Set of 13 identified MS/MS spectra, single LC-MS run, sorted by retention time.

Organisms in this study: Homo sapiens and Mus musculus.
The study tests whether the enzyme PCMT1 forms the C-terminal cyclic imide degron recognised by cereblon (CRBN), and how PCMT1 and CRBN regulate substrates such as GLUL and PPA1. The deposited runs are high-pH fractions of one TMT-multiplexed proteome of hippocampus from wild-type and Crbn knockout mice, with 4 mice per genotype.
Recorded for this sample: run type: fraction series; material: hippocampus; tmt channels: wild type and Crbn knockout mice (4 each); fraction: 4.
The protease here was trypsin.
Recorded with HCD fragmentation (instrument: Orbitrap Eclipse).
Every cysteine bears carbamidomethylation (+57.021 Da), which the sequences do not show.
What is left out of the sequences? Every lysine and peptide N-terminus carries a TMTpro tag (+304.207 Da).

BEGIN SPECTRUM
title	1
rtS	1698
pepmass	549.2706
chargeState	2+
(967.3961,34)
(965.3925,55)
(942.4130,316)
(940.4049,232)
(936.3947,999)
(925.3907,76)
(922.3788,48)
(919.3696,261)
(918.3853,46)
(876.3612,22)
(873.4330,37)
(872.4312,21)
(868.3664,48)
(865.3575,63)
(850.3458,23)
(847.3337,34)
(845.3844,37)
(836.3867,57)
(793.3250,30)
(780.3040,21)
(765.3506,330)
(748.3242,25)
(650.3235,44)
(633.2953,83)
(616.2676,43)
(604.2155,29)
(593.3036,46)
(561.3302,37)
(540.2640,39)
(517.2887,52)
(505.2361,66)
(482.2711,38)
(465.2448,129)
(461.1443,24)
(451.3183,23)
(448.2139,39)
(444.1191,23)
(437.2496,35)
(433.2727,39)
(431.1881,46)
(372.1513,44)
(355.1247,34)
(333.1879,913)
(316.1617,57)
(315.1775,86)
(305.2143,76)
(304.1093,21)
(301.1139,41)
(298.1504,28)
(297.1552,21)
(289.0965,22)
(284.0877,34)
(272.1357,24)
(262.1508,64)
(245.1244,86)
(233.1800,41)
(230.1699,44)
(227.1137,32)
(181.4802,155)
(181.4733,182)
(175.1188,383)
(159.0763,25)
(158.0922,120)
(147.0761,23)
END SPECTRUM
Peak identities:
mz,ion
175.1188,y1 +R
262.1508,y2 +S
333.1879,y3 +A
448.2139,y4 +D
505.2361,y5 +G
633.2953,y6 +Q
465.2448,b1 +C
593.3036,b2 +Q
650.3235,b3 +G
765.3506,b4 +D
836.3867,b5 +A
158.0922,y1-NH3
245.1244,y2-NH3
315.1775,y3-H2O
316.1617,y3-NH3
431.1881,y4-NH3
616.2676,y6-NH3
748.3242,b4-NH3
437.2496,a1
540.2640,prec-H2O++
159.0763,AS internal
301.1139,QGD internal
372.1513,QGDA internal
305.2143,tag ion
Proposed peptides:
1. CQGDASR - secure
Theoretical neutral mass: 1096.5256 Da | Matched intensity: 46% | Backbone bonds with an ion: 6 of 6

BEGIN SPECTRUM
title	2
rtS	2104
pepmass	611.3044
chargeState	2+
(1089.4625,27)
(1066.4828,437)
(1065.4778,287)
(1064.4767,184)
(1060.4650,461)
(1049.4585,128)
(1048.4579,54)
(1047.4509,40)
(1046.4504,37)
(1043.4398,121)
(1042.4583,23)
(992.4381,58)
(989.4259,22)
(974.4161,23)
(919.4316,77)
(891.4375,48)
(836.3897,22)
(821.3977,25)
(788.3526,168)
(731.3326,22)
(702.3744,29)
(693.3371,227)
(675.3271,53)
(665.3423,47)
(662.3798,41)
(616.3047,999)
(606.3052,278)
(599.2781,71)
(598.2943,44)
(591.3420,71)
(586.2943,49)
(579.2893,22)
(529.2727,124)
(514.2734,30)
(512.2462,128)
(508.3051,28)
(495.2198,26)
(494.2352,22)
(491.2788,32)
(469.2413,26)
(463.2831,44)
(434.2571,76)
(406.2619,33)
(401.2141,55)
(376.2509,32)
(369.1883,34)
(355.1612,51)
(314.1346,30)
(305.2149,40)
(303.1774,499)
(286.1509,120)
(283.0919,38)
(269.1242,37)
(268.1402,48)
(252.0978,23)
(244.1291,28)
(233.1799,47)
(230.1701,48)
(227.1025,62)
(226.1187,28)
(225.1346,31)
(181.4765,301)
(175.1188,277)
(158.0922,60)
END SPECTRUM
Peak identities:
mz,ion
175.1188,y1 +R
303.1774,y2 +Q
529.2727,y4 +PE
616.3047,y5 +S
731.3326,y6 +D
788.3526,y7 +G
434.2571,b1 +E
491.2788,b2 +G
606.3052,b3 +D
693.3371,b4 +S
919.4316,b6 +PE
158.0922,y1-NH3
286.1509,y2-NH3
512.2462,y4-NH3
598.2943,y5-H2O
599.2781,y5-NH3
675.3271,b4-H2O
406.2619,a1
463.2831,a2
665.3423,a4
891.4375,a6
227.1025,PE internal
314.1346,SPE internal
355.1612,PEQ internal
305.2149,tag ion
Proposed peptides:
1. EGDSPEQR - secure
Theoretical neutral mass: 1220.5958 Da | Matched intensity: 54% | Backbone bonds with an ion: 6 of 7

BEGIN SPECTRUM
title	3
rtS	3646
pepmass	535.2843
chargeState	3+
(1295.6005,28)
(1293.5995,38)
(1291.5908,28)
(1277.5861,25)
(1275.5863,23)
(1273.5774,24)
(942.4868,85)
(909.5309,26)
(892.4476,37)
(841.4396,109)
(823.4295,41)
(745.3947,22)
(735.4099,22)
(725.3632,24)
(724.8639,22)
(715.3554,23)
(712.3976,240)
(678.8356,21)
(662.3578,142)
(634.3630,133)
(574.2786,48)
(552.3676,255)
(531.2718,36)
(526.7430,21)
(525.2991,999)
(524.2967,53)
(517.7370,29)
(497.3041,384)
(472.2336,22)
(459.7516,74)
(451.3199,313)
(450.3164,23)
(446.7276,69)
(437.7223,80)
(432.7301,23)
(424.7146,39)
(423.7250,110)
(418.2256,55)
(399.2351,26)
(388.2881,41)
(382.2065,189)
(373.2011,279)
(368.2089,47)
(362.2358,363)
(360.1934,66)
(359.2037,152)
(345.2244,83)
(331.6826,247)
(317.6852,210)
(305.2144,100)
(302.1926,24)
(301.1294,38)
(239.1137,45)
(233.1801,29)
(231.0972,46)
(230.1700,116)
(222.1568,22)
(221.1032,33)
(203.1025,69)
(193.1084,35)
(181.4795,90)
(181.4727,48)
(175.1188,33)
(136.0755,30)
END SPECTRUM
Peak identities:
mz,ion
451.3199,y1 +K
552.3676,y2 +T
712.3976,y3 +C
841.4396,y4 +E
942.4868,y5 +T
362.2358,b1 +G
525.2991,b2 +Y
662.3578,b3 +H
331.6826,b3++
382.2065,b4++ +T
892.4476,b5 +E
446.7276,b5++
526.7430,b6++ +C
823.4295,y4-H2O
531.2718,y6-H2O++
745.3947,b4-H2O
373.2011,b4-H2O++
437.7223,b5-H2O++
517.7370,b6-H2O++
497.3041,a2
634.3630,a3
203.1025,TE-CO internal
221.1032,HT-H2O internal
231.0972,TE internal
239.1137,HT internal
301.1294,YH internal
136.0755,immonium Y
305.2144,tag ion
Proposed peptides:
1. GYHTECTK - secure
Theoretical neutral mass: 1602.8321 Da | Matched intensity: 71% | Backbone bonds with an ion: 7 of 7

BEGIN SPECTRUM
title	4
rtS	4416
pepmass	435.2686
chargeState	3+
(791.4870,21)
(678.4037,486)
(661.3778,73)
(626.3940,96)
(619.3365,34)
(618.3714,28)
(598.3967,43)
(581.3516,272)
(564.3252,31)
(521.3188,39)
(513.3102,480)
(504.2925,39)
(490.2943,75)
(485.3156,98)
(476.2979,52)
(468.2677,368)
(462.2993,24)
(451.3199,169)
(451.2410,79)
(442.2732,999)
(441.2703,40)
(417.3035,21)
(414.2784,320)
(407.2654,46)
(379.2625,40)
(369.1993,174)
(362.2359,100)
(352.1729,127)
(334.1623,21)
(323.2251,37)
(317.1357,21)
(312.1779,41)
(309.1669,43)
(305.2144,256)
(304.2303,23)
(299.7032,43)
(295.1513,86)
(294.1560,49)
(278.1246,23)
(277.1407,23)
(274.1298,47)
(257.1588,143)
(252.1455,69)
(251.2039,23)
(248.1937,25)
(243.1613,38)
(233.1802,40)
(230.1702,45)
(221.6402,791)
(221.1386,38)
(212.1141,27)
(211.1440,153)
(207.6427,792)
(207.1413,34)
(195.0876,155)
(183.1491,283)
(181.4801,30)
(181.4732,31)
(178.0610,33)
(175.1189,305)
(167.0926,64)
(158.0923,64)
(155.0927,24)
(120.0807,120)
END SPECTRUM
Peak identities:
mz,ion
175.1189,y1 +R
312.1779,y2 +H
369.1993,y3 +G
468.2677,y4 +V
581.3516,y5 +L
678.4037,y6 +P
791.4870,y7 +L
442.2732,b1 +H
221.6402,b1++
513.3102,b2 +A
257.1588,b2++
626.3940,b3 +L
158.0923,y1-NH3
295.1513,y2-NH3
352.1729,y3-NH3
451.2410,y4-NH3
564.3252,y5-NH3
661.3778,y6-NH3
414.2784,a1
485.3156,a2
598.3967,a3
167.0926,GH-CO internal
183.1491,LP-CO internal
195.0876,GH internal
211.1440,LP internal
294.1560,VGH internal
504.2925,PLVGH internal
305.2144,tag ion
Proposed peptides:
1. HALPLVGHR - secure
Theoretical neutral mass: 1302.7845 Da | Matched intensity: 72% | Backbone bonds with an ion: 8 of 8

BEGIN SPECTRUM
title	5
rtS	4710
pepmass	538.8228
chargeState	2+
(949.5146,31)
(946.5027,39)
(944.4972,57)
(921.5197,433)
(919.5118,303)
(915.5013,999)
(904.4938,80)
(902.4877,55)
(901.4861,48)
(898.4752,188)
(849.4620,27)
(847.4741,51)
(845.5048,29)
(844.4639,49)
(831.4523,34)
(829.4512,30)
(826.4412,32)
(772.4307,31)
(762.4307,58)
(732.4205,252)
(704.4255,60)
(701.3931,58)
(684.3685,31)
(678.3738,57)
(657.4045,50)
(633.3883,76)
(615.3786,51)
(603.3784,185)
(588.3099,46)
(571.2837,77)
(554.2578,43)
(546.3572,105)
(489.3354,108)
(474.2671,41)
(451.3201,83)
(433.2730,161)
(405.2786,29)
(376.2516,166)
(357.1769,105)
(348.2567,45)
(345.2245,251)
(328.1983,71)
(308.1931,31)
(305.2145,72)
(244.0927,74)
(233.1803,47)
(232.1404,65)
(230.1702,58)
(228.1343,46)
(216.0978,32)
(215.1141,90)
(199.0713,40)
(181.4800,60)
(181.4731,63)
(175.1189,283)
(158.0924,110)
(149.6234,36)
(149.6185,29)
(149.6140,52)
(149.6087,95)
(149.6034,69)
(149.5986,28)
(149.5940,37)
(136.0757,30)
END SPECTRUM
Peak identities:
mz,ion
175.1189,y1 +R
232.1404,y2 +G
345.2245,y3 +L
474.2671,y4 +E
588.3099,y5 +N
701.3931,y6 +L
376.2516,b1 +A
489.3354,b2 +L
603.3784,b3 +N
732.4205,b4 +E
845.5048,b5 +L
158.0924,y1-NH3
215.1141,y2-NH3
328.1983,y3-NH3
571.2837,y5-NH3
684.3685,y6-NH3
348.2567,a1
704.4255,a4
357.1769,LNE internal
305.2145,tag ion
Proposed peptides:
1. ALNELGR - secure
Theoretical neutral mass: 1075.6310 Da | Matched intensity: 35% | Backbone bonds with an ion: 6 of 6

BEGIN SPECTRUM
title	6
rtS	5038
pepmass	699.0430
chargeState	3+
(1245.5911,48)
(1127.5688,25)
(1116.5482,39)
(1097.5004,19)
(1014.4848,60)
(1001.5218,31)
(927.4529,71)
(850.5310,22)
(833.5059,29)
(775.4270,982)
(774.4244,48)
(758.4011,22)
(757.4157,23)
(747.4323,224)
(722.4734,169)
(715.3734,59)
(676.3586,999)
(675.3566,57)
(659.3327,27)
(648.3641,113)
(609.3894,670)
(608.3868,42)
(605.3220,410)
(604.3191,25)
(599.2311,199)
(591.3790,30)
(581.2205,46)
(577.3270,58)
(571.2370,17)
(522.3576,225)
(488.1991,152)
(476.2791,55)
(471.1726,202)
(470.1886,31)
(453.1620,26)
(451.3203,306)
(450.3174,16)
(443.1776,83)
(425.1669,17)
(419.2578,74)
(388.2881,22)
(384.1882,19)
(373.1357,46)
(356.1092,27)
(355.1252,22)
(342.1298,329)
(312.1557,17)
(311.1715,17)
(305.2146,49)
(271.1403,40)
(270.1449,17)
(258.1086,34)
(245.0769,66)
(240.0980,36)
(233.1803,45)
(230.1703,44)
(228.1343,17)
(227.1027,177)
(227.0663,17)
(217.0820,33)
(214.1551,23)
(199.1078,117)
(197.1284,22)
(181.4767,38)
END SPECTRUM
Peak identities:
mz,ion
451.3203,y1 +K
522.3576,y2 +A
609.3894,y3 +S
722.4734,y4 +I
850.5310,y5 +Q
419.2578,b1 +N
476.2791,b2 +G
605.3220,b3 +E
676.3586,b4 +A
775.4270,b5 +V
1001.5218,b7 +PE
1116.5482,b8 +D
1245.5911,b9 +E
591.3790,y3-H2O
833.5059,y5-NH3
659.3327,b4-NH3
757.4157,b5-H2O
758.4011,b5-NH3
577.3270,a3
648.3641,a4
747.4323,a5
197.1284,VP internal
199.1078,PE-CO internal
217.0820,ED-CO internal
227.0663,ED-H2O internal
227.1027,PE internal
240.0980,EQ-H2O internal
245.0769,ED internal
258.1086,EQ internal
342.1298,PED internal
355.1252,DEQ-H2O internal
373.1357,DEQ internal
471.1726,PEDE internal
599.2311,PEDEQ internal
305.2146,tag ion
Proposed peptides:
1. NGEAVPEDEQISAK - secure
Theoretical neutral mass: 2094.1090 Da | Matched intensity: 84% | Backbone bonds with an ion: 12 of 13

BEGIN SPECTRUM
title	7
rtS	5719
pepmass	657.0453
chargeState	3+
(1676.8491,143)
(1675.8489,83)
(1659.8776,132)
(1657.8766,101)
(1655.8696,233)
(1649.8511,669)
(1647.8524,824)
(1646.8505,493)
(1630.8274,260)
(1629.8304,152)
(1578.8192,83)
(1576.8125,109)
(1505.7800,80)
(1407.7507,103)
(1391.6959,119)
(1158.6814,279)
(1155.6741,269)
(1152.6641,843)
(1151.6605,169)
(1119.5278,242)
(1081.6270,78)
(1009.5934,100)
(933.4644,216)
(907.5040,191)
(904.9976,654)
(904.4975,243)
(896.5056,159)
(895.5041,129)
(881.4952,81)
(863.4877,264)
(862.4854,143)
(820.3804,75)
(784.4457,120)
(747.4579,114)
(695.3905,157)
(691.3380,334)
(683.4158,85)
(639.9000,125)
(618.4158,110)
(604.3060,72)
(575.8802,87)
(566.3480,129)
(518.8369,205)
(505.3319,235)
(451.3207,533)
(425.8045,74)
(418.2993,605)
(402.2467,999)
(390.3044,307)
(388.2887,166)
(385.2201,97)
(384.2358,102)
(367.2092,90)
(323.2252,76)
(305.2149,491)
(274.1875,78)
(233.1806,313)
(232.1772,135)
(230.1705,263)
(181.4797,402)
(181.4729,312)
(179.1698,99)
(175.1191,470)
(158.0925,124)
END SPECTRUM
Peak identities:
mz,ion
175.1191,y1 +R
274.1875,y2 +V
402.2467,y3 +Q
604.3060,y5 +SD
691.3380,y6 +S
820.3804,y7 +E
933.4644,y8 +L
1119.5278,y10 +GE
418.2993,b1 +L
425.8045,b2++ +K
518.8369,b4++ +GE
639.9000,b6++ +LE
683.4158,b7++ +S
784.4457,b9++ +SD
158.0925,y1-NH3
384.2358,y3-H2O
385.2201,y3-NH3
390.3044,a1
305.2149,tag ion
Proposed peptides:
1. LKGELESSDQVR - secure
Theoretical neutral mass: 1968.1137 Da | Matched intensity: 32% | Backbone bonds with an ion: 9 of 11

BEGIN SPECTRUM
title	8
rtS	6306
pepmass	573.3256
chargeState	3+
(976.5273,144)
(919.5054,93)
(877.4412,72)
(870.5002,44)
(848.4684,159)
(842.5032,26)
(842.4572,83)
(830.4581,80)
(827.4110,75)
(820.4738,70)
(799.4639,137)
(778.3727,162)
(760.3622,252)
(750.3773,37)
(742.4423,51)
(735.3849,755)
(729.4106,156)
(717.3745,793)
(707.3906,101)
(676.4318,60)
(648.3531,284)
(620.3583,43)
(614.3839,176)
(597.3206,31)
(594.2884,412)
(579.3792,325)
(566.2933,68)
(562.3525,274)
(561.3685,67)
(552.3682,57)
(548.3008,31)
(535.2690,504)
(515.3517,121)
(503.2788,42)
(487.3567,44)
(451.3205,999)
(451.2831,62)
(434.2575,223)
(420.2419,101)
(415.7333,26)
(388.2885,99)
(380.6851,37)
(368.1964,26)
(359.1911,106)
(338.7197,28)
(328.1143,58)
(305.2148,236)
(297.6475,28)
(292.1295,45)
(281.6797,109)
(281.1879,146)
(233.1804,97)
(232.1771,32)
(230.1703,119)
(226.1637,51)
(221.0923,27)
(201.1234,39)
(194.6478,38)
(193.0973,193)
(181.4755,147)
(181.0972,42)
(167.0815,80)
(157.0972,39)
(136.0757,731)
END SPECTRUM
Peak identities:
mz,ion
451.3205,y1 +K
226.1637,y1++
579.3792,y2 +Q
742.4423,y3 +Y
799.4639,y4 +G
870.5002,y5 +A
420.2419,b1 +D
535.2690,b2 +D
648.3531,b3 +L
735.3849,b4 +S
848.4684,b5 +L
919.5054,b6 +A
976.5273,b7 +G
561.3685,y2-H2O
562.3525,y2-NH3
281.6797,y2-NH3++
717.3745,b4-H2O
830.4581,b5-H2O
620.3583,a3
707.3906,a4
820.4738,a5
193.0973,GY-CO internal
201.1234,LS internal
221.0923,GY internal
292.1295,YQ internal
136.0757,immonium Y
305.2148,tag ion
Proposed peptides:
1. DDLSLAGYQK - secure
Theoretical neutral mass: 1716.9543 Da | Matched intensity: 66% | Backbone bonds with an ion: 9 of 9

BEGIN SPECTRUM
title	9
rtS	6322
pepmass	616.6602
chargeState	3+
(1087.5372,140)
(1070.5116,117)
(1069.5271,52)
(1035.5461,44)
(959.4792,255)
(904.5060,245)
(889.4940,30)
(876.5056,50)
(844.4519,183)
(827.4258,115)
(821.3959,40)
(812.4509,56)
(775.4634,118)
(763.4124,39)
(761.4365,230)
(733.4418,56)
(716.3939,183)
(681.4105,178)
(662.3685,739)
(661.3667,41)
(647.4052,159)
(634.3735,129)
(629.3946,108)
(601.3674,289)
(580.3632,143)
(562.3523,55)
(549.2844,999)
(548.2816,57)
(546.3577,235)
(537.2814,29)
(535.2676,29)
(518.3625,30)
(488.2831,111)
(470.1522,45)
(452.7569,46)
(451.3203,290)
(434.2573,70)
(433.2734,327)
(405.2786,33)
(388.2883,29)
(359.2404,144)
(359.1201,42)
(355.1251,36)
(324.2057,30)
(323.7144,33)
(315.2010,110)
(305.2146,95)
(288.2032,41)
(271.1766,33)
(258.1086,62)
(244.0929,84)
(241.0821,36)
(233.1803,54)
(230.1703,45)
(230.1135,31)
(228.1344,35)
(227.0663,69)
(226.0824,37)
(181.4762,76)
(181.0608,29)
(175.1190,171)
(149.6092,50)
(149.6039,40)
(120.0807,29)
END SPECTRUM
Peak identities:
mz,ion
175.1190,y1 +R
288.2032,y2 +I
359.2404,y3 +A
488.2831,y4 +E
601.3674,y5 +L
716.3939,y6 +D
844.4519,y7 +Q
959.4792,y8 +D
1087.5372,y9 +Q
434.2573,b1 +E
549.2844,b2 +D
662.3685,b3 +L
761.4365,b4 +V
889.4940,b5 +Q
271.1766,y2-NH3
827.4258,y7-NH3
1069.5271,y9-H2O
1070.5116,y9-NH3
535.2676,y9-H2O++
634.3735,a3
733.4418,a4
228.1344,VQ internal
244.0929,QD internal
359.1201,DQD internal
305.2146,tag ion
Proposed peptides:
1. EDLVQDQDLEAIR - secure
Theoretical neutral mass: 1846.9597 Da | Matched intensity: 58% | Backbone bonds with an ion: 12 of 12

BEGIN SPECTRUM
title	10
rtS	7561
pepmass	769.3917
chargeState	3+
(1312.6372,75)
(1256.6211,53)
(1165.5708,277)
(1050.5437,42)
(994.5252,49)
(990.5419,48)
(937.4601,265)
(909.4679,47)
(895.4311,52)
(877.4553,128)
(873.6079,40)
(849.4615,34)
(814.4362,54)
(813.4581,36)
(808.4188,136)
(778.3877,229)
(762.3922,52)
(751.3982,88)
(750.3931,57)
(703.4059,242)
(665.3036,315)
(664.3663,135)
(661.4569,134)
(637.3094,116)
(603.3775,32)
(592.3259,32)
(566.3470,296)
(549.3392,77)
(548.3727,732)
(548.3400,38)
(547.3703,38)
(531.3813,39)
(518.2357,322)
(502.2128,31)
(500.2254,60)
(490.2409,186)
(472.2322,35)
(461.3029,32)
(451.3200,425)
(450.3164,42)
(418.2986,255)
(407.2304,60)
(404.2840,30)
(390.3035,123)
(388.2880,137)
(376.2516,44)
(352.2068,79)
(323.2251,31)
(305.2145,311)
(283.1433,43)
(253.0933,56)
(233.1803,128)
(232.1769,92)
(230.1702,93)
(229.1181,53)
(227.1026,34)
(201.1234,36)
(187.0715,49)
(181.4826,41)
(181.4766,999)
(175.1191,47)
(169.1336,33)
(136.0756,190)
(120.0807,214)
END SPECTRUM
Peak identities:
mz,ion
451.3200,y1 +K
566.3470,y2 +D
703.4059,y3 +H
352.2068,y3++
994.5252,y5 +YQ
1256.6211,y7 +DF
778.3877,y10++ +GEL
418.2986,b1 +I
549.3392,b2 +M
664.3663,b3 +D
751.3982,b4 +S
808.4188,b5 +G
937.4601,b6 +E
1050.5437,b7 +L
1165.5708,b8 +D
1312.6372,b9 +F
548.3400,y2-H2O
813.4581,y4-H2O
814.4362,y4-NH3
407.2304,y4-H2O++
390.3035,a1
909.4679,a6
187.0715,GE internal
201.1234,LD-CO internal
229.1181,LD internal
253.0933,HD internal
120.0807,immonium F
136.0756,immonium Y
305.2145,tag ion
Proposed peptides:
1. IMDSGELDFYQHDK - secure
Theoretical neutral mass: 2305.1546 Da | Matched intensity: 48% | Backbone bonds with an ion: 12 of 13

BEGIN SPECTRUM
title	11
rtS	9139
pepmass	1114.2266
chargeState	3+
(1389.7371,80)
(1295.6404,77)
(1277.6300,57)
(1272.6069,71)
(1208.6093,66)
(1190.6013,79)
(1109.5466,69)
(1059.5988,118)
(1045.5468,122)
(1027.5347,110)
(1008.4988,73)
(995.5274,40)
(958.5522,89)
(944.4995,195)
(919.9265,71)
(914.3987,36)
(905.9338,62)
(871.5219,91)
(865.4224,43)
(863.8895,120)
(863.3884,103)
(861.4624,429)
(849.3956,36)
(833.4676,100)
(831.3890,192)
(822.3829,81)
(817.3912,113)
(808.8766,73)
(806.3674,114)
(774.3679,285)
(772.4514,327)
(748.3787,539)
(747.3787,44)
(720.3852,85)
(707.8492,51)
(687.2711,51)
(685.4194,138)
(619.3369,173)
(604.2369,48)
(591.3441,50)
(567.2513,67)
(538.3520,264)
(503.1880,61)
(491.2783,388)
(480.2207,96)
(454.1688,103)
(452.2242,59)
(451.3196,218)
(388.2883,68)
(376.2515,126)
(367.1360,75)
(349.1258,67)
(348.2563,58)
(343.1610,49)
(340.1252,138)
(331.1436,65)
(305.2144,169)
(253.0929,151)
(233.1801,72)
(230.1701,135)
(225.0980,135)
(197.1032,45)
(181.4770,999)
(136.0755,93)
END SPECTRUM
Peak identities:
mz,ion
451.3196,y1 +K
538.3520,y2 +S
685.4194,y3 +F
772.4514,y4 +S
871.5219,y5 +V
958.5522,y6 +S
1059.5988,y7 +T
1389.7371,y10 +CGI
376.2515,b1 +A
491.2783,b2 +D
619.3369,b3 +Q
748.3787,b4 +E
861.4624,b5 +L
1008.4988,b6 +M(+15.99)
1109.5466,b7 +T
1272.6069,b8 +Y
806.3674,b11++ +SHD
863.3884,b12++ +N
919.9265,b13++ +I
944.4995,b6-CH4SO
1045.5468,b7-CH4SO
1208.6093,b8-CH4SO
1295.6404,b9-CH4SO
348.2563,a1
591.3441,a3
720.3852,a4
833.4676,a5
197.1032,SH-CO internal
225.0980,SH internal
253.0929,HD internal
331.1436,ICG internal
340.1252,SHD internal
343.1610,DNI internal
367.1360,HDN internal
454.1688,SHDN internal
480.2207,HDNI internal
503.1880,YSHD internal
136.0755,immonium Y
305.2144,tag ion
863.8895,b12++ isotope
Proposed peptides:
1. ADQELM(+15.99)TYSHDNIICGITSVSFSK - secure
Theoretical neutral mass: 3339.6612 Da | Matched intensity: 66% | Backbone bonds with an ion: 19 of 23

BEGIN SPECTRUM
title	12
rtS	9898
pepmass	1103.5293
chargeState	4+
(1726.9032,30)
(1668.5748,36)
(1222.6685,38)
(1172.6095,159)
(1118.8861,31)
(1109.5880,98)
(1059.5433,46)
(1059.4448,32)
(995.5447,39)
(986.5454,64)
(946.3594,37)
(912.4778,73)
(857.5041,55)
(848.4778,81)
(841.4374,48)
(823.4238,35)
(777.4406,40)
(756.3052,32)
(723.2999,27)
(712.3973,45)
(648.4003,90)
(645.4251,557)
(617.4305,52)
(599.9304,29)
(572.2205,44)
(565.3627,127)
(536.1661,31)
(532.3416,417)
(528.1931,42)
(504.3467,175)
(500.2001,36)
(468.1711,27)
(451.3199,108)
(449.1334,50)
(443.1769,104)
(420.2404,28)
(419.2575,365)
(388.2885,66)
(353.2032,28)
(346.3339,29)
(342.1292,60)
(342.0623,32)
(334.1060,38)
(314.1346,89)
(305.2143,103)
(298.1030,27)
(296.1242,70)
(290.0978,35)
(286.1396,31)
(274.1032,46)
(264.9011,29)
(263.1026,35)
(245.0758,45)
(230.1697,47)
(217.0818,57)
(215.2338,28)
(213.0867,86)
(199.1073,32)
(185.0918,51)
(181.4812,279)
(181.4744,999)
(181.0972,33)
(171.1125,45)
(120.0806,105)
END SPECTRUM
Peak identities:
mz,ion
451.3199,y1 +K
565.3627,y2 +N
712.3973,y3 +M(+15.99)
841.4374,y4 +E
912.4778,y5 +A
1059.5433,y6 +F
419.2575,b1 +N
532.3416,b2 +I
645.4251,b3 +L
857.5041,b5 +PD
986.5454,b6 +E
1172.6095,b8 +GE
648.4003,y3-CH4SO
777.4406,y4-CH4SO
823.4238,y4-H2O
848.4778,y5-CH4SO
995.5447,y6-CH4SO
1109.5880,y7-CH4SO
1222.6685,y8-CH4SO
504.3467,a2
617.4305,a3
171.1125,PT-CO internal
181.0972,PT-H2O internal
185.0918,PD-CO internal
199.1073,PT internal
213.0867,PD internal
217.0818,TD internal
245.0758,DE internal
263.1026,DF internal
274.1032,TGD internal
286.1396,GDI internal
290.0978,SDS internal
296.1242,PTD-H2O internal
314.1346,PTD internal
334.1060,DSM internal
342.1292,PDE internal
443.1769,EPTD internal
449.1334,DSMD internal
528.1931,PDEGE internal
572.2205,PTDEE internal
120.0806,immonium F
305.2143,tag ion
Proposed peptides:
1. NILPDEGEPTDEETTGDISDSMDFVLLNFAEM(+15.99)NK - probable
Theoretical neutral mass: 4410.0904 Da | Matched intensity: 67% | Backbone bonds with an ion: 12 of 33

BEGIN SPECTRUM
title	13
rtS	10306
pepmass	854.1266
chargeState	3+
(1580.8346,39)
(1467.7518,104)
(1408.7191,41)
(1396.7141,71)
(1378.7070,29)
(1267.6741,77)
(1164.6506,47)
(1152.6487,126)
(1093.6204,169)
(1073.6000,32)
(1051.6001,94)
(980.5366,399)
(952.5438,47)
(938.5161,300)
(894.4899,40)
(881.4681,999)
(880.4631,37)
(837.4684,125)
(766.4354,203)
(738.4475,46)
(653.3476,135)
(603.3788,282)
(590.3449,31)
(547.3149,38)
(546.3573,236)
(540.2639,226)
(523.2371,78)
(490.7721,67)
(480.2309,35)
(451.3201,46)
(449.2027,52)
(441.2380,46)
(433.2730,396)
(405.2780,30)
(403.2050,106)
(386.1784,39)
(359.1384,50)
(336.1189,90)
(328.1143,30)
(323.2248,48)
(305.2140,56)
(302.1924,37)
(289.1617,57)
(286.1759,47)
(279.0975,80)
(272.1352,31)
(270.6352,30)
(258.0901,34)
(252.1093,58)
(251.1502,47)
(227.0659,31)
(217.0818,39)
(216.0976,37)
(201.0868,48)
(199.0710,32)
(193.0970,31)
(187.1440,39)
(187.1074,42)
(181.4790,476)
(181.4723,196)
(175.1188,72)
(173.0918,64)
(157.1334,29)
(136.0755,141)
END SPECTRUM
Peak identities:
mz,ion
175.1188,y1 +R
289.1617,y2 +N
403.2050,y3 +N
540.2639,y4 +H
270.6352,y4++
653.3476,y5 +L
837.4684,y7 +AL
938.5161,y8 +T
1051.6001,y9 +I
1152.6487,y10 +T
1267.6741,y11 +D
1396.7141,y12 +E
1467.7518,y13 +A
1580.8346,y14 +L
433.2730,b1 +Q
546.3573,b2 +I
603.3788,b3 +G
766.4354,b4 +Y
881.4681,b5 +D
980.5366,b6 +V
1093.6204,b7 +L
1164.6506,b8 +A
1408.7191,b10 +ED
272.1352,y2-NH3
386.1784,y3-NH3
523.2371,y4-NH3
1378.7070,y12-H2O
405.2780,a1
738.4475,a4
952.5438,a6
173.0918,TA internal
199.0710,DT-H2O internal
201.0868,AE internal
217.0818,DT internal
251.1502,LH internal
252.1093,HN internal
279.0975,YD internal
286.1759,ITA internal
336.1189,GYD internal
449.2027,IGYD internal
136.0755,immonium Y
305.2140,tag ion
Proposed peptides:
1. QIGYDVLAEDTITALLHNNR - secure
Theoretical neutral mass: 2559.3618 Da | Matched intensity: 79% | Backbone bonds with an ion: 18 of 19